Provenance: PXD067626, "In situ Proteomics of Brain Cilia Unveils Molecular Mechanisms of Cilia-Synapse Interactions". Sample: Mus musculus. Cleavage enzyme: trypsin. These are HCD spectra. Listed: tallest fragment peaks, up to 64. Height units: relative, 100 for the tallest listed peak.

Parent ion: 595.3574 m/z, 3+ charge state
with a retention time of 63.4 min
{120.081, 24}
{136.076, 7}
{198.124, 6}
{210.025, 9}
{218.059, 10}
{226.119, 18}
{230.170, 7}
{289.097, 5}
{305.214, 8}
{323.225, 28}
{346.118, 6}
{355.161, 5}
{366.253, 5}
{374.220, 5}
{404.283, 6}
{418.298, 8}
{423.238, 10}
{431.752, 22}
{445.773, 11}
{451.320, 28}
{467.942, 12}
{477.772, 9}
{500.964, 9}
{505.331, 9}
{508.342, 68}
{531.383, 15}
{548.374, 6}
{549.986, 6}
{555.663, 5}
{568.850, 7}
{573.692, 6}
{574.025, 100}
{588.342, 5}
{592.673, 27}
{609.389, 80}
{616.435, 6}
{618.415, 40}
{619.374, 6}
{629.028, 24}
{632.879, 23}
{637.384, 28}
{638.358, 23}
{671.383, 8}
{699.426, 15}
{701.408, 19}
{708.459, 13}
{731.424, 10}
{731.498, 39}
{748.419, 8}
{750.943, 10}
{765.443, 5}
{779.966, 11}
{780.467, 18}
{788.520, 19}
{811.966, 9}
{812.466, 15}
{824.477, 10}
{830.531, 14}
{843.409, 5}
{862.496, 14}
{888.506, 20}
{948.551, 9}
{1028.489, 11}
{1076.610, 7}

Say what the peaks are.
451.32 = y1, 508.34 = y2, 609.39 = y3, 708.46 = y4, 505.33 = b2, 618.42 = b3, 731.50 = b4, 788.52 = b5, 948.55 = b6, 1076.61 = b7, 346.12 = internal GC[+57.0215]Q, 305.21 = intact tag

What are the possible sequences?
[+304.2071]-SLLIGC[+57.0215]QVTGK[+304.2071]
ID confidence: 0.99

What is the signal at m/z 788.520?
Ion: b5. m/z: 788.520. Corresponds to the first 5 residues (SLLIG), charge 1+.

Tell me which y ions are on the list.
y1, y2, y3 and y4.

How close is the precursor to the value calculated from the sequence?
Theoretical m/z 595.3580; mass error -1.1 ppm.